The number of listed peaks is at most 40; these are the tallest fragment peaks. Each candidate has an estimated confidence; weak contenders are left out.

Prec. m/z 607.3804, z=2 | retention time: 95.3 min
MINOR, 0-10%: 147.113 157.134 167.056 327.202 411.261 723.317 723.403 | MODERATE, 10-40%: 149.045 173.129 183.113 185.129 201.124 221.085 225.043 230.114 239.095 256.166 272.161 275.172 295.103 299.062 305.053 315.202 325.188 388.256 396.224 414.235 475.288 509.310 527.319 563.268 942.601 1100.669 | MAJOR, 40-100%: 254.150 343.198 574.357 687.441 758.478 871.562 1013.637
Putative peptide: ISAALALVSLGAK
Conf.: low, 50%
Next best: ISAALAIVSLGAK, low, 50%
I/L variants: identical fragment masses.
Peak assignments for the leading candidate: y1 at 147.11 | int(AL-CO) at 157.13 | a2 at 173.13 | b2-H2O at 183.11 | int(AL) at 185.13 | b2 at 201.12 | int(SAA) at 230.11 | b3-H2O at 254.15 | int(AAL) at 256.17 | b3 at 272.16 | y3 at 275.17 | a4 at 315.20 | b4-H2O at 325.19 | int(AALA) at 327.20 | b4 at 343.20 | y4 at 388.26 | y5 at 475.29 | b6-H2O at 509.31 | b6 at 527.32 | y6 at 574.36 | y7 at 687.44 | y8 at 758.48 | y9 at 871.56 | y10 at 942.60 | y11 at 1013.64 | y12 at 1100.67

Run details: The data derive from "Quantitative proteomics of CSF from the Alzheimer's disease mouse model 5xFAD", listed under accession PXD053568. Species of origin: Mus musculus. The sample: material: cerebrospinal fluid. For digestion, trypsin was used. Spectra from Q Exactive HF, fragmentation method HCD.